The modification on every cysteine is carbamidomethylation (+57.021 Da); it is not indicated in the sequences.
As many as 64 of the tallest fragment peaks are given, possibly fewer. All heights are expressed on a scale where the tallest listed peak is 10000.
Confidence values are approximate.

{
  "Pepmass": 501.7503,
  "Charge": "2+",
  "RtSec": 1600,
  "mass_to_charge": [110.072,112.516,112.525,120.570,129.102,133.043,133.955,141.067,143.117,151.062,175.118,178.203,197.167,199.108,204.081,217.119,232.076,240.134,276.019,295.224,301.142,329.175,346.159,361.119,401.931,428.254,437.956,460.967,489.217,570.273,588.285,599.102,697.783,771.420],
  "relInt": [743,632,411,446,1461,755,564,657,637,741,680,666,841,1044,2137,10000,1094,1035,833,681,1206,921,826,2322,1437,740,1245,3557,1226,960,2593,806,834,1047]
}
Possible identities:
1) CAEKVPTPT, probability 98%
Mods: only the fixed ones | Chemical formula: C42H71N11O15S | Monoisotopic mass: 1001.4852 Da | Precursor error: +0.9 ppm | Explained intensity: 52% | Bonds covered: 5 of 8 | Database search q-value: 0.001 | Neutral mass: 1001.486 Da | Residues whose order the peaks leave open: C1-A2, P6-T7, P8-T9
Interpreted peaks:
217.119 y2 +PT
771.420 y7
232.076 b2 +CA
361.119 b3 +E
489.217 b4 +K
588.285 b5 +V
199.108 y2-18
570.273 b5-18
133.043 a1
204.081 a2
428.254 AEKV internal

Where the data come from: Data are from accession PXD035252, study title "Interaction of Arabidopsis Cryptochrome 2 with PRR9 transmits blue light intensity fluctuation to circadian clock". Sampled organism(s): Arabidopsis thaliana. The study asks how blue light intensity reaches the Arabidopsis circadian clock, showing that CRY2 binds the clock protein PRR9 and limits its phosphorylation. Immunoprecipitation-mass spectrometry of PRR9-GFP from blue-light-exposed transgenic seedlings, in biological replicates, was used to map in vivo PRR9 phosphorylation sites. Sample conditions: genotype: PRR9:PRR9-GFP transgenic; material: seedlings; treatment: blue light 40 µmol m-2 s-1; time: 5 h blue light from ZT0 (ZT5); medium: MS medium with 3% sucrose; extract: GFP-Trap immunoprecipitation of PRR9-GFP, on-bead trypsin digest. The protease here was trypsin. Mass spectrometer: Orbitrap Fusion Lumos. Fragmentation method: HCD.